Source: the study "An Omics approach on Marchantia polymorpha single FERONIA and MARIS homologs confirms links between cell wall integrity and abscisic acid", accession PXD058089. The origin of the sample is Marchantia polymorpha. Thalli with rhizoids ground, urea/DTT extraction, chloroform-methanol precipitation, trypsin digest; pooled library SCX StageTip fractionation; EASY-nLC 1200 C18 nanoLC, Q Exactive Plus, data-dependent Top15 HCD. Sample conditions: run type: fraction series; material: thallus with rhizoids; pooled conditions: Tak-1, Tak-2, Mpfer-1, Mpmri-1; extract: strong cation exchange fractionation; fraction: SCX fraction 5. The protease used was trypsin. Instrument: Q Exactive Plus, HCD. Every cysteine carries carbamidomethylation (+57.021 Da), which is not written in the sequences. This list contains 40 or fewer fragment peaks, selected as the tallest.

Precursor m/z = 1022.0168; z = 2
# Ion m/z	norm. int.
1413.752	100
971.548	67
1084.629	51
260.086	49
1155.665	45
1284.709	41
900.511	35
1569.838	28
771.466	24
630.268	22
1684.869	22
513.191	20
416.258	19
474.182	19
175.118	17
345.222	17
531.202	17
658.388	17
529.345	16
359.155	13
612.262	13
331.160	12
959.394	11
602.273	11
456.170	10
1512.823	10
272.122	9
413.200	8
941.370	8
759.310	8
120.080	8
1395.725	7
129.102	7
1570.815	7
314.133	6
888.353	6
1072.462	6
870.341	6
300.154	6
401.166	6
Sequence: SGDVDGVEEALAELEIAGIR
Probability: 99%
Mods: none
Calculated monoisotopic mass: 2042.0168 Da
Error: +1.1 ppm
Bond coverage: 16 of 19
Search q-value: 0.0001
Precursor neutral mass: 2042.019 Da
Interpreted peaks:
175.118 y1
345.222 y3
416.258 y4
529.345 y5
658.388 y6
771.466 y7
900.511 y8
971.548 y9
1084.629 y10
1155.665 y11
1284.709 y12
1413.752 y13
1512.823 y14
1569.838 y15
1684.869 y16
260.086 b3
359.155 b4
474.182 b5
531.202 b6
630.268 b7
759.310 b8
888.353 b9
959.394 b10
1072.462 b11
1395.725 y13-H2O
456.170 b5-H2O
513.191 b6-H2O
612.262 b7-H2O
870.341 b9-H2O
941.370 b10-H2O
331.160 a4
602.273 a7
272.122 internal GDV
401.166 internal DGVE